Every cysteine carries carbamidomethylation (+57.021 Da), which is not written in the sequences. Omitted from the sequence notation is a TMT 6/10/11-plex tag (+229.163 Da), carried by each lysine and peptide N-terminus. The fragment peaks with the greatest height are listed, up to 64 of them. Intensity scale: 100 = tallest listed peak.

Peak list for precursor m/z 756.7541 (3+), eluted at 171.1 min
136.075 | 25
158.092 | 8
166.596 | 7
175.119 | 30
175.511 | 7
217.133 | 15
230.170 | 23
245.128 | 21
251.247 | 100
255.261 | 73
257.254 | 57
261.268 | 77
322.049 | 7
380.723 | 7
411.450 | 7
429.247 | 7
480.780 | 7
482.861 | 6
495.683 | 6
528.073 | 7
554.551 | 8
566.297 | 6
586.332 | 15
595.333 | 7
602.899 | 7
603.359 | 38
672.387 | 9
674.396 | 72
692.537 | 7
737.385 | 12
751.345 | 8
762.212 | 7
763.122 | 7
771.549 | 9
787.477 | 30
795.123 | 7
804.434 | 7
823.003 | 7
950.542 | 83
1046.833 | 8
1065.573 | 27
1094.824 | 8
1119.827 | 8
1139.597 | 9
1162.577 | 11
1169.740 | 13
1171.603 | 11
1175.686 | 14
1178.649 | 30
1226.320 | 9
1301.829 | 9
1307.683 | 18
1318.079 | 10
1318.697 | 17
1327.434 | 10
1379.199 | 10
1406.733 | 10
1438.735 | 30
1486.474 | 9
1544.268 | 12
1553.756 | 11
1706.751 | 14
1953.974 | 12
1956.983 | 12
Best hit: KQDMEIDYLAPFIAR
Est. probability: 99%
Modifications: only the fixed ones
Bonds covered: 10 of 14
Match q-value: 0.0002
Protein match: Uncharacterized protein (MGAL_10B005756, A0A8B6H8R6)
Species: Mytilus galloprovincialis
Measured neutral mass: 2267.240 Da
Residues the ladder does not order: K1-Q2, P11-A14
Peak labels:
  950.542 y8
  674.396 y6
  603.359 y5
  175.119 y1
  1178.649 y10
  1438.735 y12
  787.477 y7
  1065.573 y9
  136.075 imm(Y)
  230.170 tag ion
  1307.683 y11
  1318.697 b7
  586.332 y5-NH3
  1553.756 y13
  158.092 y1-NH3
  429.247 internal LAPF

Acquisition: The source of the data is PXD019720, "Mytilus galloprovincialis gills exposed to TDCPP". The biological source of the sample is Mytilus galloprovincialis. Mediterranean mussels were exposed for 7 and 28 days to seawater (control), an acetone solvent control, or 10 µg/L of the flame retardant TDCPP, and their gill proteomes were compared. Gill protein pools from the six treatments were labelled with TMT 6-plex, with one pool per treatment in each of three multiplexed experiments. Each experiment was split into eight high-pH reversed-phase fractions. Sample conditions: run type: fraction series; material: gills; mixed conditions: control, solvent control (acetone) and TDCPP 10 µg/L at 7 and 28 days; extract: high pH reversed-phase peptide fraction; fraction: fraction 6. The proteins were cleaved with trypsin. The instrument was LTQ Orbitrap Elite.